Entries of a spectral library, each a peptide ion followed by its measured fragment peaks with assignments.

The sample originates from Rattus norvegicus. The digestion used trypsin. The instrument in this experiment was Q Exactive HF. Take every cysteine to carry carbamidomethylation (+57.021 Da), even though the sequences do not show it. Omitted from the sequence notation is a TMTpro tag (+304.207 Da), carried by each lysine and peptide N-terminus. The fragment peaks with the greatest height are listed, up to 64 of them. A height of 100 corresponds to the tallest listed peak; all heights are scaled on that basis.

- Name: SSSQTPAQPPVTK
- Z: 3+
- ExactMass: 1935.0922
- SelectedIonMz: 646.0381
- 110.0713;9
- 141.1024;5 "int(PA-CO)"
- 169.0973;7 "int(PA)"
- 169.1337;8 "int(PV-CO)"
- 173.0921;2
- 175.1191;3
- 186.1238;7
- 197.1286;5 "int(PV)"
- 215.1392;9
- 230.1705;3
- 243.1342;7
- 294.1815;3 "int(PPV)"
- 297.1560;14 "int(PAQ)"
- 305.2147;3 "cleaved tag"
- 314.1700;2
- 323.2253;4
- 388.2891;2
- 389.2072;2
- 392.2470;3 "b1"
- 422.7740;2
- 437.2511;3
- 451.3204;13 "y1"
- 473.2523;2
- 479.2789;4 "b2"
- 481.7655;2
- 508.2883;6
- 548.3005;2 "b3-H2O"
- 550.3895;2
- 552.3683;28 "y2"
- 566.3112;7 "b3"
- 583.3373;2
- 621.3724;3
- 651.4369;9 "y3"
- 666.3751;4 "a4"
- 675.3575;4
- 685.4069;3
- 690.4236;4
- 694.3700;25 "b4"
- 730.4791;3 "y4-H2O"
- 735.4164;4
- 748.4897;42 "y4"
- 751.3898;5
- 751.4330;2
- 767.4229;8 "a5"
- 777.4068;9 "b5-H2O"
- 778.4996;2
- 794.4144;2
- 795.4175;47 "b5"
- 844.5384;2
- 845.4649;3
- 845.5422;100 "y5"
- 849.4582;9
- 874.4586;2 "b6-H2O"
- 935.5125;3 "a7"
- 955.5912;2 "y6-H2O"
- 956.5743;3 "y6-NH3"
- 963.5079;11 "b7"
- 978.5013;6
- 980.5338;6
- 1049.5386;20
- 1063.5719;4 "a8"
- 1073.5566;2 "b8-H2O"
- 1091.5667;12 "b8"
- 1178.5812;4
Est. probability: 0.99

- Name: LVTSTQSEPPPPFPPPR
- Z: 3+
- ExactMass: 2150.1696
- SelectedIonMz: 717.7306
- 110.0713;29
- 120.0809;41 "immonium F"
- 136.0758;21
- 155.0817;9
- 175.1191;15 "y1"
- 195.1130;7
- 198.0875;7
- 212.1032;7
- 216.0981;10
- 230.1705;14
- 254.1479;10
- 305.2148;28 "cleaved tag"
- 323.2257;21
- 388.2884;13
- 390.3040;10 "a1"
- 411.2362;7
- 418.2991;42 "b1"
- 428.2621;67
- 440.2834;8
- 451.3204;23
- 466.2778;25 "y4"
- 517.3675;44 "b2"
- 538.3527;9
- 543.2890;10
- 596.3376;10
- 618.4154;26 "b3"
- 645.4268;8
- 687.4359;14 "b4-H2O"
- 705.4503;14 "b4"
- 710.3989;29 "y6"
- 725.3804;14
- 729.4626;7
- 770.4173;8
- 788.4862;10 "b5-H2O"
- 806.4949;8 "b5"
- 807.4519;73 "y7"
- 851.5604;9
- 884.4615;12
- 904.5048;43 "y8"
- 922.5980;12
- 939.5243;19
- 985.5063;23
- 1001.5596;100 "y9"
- 1067.5861;7
- 1082.6276;11
- 1113.5745;9 "y10-NH3"
- 1150.6281;7 "b8"
- 1153.6656;10
- 1217.6335;7 "y11"
- 1268.6923;59
- 1273.7299;23
- 1278.7444;27
- 1339.7296;40
- 1396.7540;8
- 1412.7848;7
- 1422.7675;39
- 1434.7252;8
- 1434.8696;43
- 1440.7791;48
- 1553.8616;14
- 1622.8846;17
- 1640.8967;8
- 1699.9023;10
- 1717.9099;10
Est. probability: 0.99

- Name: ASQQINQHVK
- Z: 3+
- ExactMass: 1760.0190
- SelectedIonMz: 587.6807
- 110.0713;100 "immonium H"
- 209.1034;9
- 217.0820;10
- 230.1703;25
- 233.1805;8
- 305.2145;17 "cleaved tag"
- 323.2252;40
- 355.1185;8
- 376.2516;15 "b1"
- 388.2883;10
- 451.3201;83 "y1"
- 463.2836;14 "b2"
- 543.1983;18
- 548.3746;11
- 550.3887;57 "y2"
- 571.1927;11
- 573.3320;16 "b3-H2O"
- 591.3425;35 "b3"
- 608.3689;14
- 614.2354;9
- 642.2308;18
- 687.4475;58 "y3"
- 691.4066;8 "a4"
- 719.4014;70 "b4"
- 796.4907;10
- 804.4738;7
- 805.2939;11
- 832.4857;29 "b5"
- 842.5593;8
- 867.5294;7
- 929.5524;19 "y5"
- 946.5270;26 "b6"
- 955.6439;15
- 963.5919;7
- 964.5905;11
- 1029.6084;12
- 1034.6254;38
- 1074.5870;26 "b7"
- 1118.7063;43
- 1154.5978;8
- 1170.6840;23 "y7"
- 1183.6511;9 "a8"
- 1189.7440;57
- 1211.6465;15 "b8"
- 1310.7174;9 "b9"
- 1326.8038;36
- 1388.7344;11
- 1421.7474;8
- 1439.7719;34
- 1439.8035;11
- 1446.7950;20
- 1449.8088;44
- 1543.8538;11
- 1582.8748;11
- 1588.8861;9
- 1599.9006;71
- 1604.8047;19
- 1604.9167;96
- 1744.0027;10
- 1759.9235;13
- 1760.0332;59
- 2025.0419;17
- 2186.1841;14
- 2191.1973;8
Est. probability: 0.99